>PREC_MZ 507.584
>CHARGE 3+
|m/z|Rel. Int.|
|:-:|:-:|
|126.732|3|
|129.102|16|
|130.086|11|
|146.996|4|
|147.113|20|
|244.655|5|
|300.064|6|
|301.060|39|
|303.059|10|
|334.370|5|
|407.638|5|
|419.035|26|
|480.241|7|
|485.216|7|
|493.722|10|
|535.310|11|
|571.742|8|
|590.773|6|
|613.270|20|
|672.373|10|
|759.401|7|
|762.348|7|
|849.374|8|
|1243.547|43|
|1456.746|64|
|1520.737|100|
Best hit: RDLTM(+15.99)ESHSSTLK, 0.90
Modifications: oxidation on M5; Formula: C61H105N19O24S; Theoretical neutral mass: 1519.7301 Da; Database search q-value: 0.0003
Fragment ions: y1+ +K (147.113); y5+ (535.310); y6+ +H (672.373); y7+ +S (759.401); b6+ (762.348); b7+ +S (849.374); b8++ +H (493.722); y1-H2O+ (129.102); y1-NH3+ (130.086); b8-NH3++ (485.216); b10-H2O++ (571.742); b11-H2O+ (1243.547); parent+ (1520.737)

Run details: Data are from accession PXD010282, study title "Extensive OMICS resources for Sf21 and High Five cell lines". The study covers Spodoptera frugiperda and Trichoplusia ni. The sample: strain: High Five; material: cells; extract: tryptic peptides, high pH reversed-phase prefractionated; method: MaxQuant Andromeda peak list, HCD FTMS. Protease for the digest: trypsin. The software merged each recognised isotope cluster into one peak at charge 1.